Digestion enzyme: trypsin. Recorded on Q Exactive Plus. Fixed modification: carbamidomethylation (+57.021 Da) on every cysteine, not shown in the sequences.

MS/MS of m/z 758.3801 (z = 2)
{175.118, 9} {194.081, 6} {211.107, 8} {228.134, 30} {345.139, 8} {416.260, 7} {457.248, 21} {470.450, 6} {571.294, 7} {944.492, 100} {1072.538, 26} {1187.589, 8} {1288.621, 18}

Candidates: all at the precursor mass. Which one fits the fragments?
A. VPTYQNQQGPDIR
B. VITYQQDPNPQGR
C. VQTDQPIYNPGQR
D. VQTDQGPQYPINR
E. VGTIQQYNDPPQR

C, sequence VQTDQPIYNPGQR.

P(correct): 99%
Peak labels:
175.118 y1
211.107 b2-NH3
228.134 b2
345.139 int(QTD)
457.248 y4
571.294 y5
944.492 y8
1072.538 y9
1187.589 y10
1288.621 y11